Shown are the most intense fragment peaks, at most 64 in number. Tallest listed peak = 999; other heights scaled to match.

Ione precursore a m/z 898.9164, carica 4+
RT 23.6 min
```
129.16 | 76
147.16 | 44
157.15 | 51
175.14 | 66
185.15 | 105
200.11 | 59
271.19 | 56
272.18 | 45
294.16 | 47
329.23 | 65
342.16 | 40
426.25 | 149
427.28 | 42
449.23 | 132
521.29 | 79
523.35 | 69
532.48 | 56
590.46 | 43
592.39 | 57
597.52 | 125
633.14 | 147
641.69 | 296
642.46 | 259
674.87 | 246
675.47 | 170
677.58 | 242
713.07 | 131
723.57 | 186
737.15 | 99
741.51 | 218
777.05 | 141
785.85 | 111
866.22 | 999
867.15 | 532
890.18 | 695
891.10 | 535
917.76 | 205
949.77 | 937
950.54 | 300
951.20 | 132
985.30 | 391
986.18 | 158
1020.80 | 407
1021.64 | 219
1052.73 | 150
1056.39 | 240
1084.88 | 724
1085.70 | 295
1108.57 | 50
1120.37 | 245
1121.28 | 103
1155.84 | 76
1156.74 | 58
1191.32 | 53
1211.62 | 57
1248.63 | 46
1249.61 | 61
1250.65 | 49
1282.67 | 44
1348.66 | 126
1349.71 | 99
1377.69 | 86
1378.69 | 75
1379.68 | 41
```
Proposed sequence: SSGPPPPSGSSGSEAAAGAAAPASQ[Deamidated]HPATGTGAVQTEAM[Oxidation]K [fairly high]
Chemical formula: C147H234N44O59S | Calculated mass: 3591.6383 Da | Error: -0.5 ppm | Precursor neutral mass: 3591.636 Da | Residues the ladder does not order: G3-P4, P7-E14, A21-A23, S24-H26, P27-V34, Q35-A38, M39-K40
Fragment assignments: y1-H2O 129.16 | b2-H2O 157.15 | b2 175.14 | y2 294.16 | b4 329.23 | b5 426.25 | b5 iso1 427.28 | b6 523.35 | a7 592.39 | b16²⁺ 677.58 | b17²⁺ 713.07 | y6 723.57 | b18²⁺ or y24-H2O³⁺ 741.51 | b19²⁺ 777.05 | y17²⁺ 866.22 | y20²⁺ 985.30 | y21²⁺ 1020.80 | y22²⁺ 1056.39 | y23²⁺ 1084.88 | y24²⁺ 1120.37 | b14 1211.62 | b15 1282.67 | y14 1377.69 | y14 iso1 1378.69

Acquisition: Organism: Mus musculus. Sample conditions: strain: TX1072 female embryonic stem cell line or derived clone; material: embryonic stem cell nuclear extract; extract: anti-FLAG immunoprecipitation, on-bead digest. Cleaved with trypsin. Note that the data were acquired on Orbitrap Fusion with HCD fragmentation. MS2 resolution: low (0.5 m/z tolerance).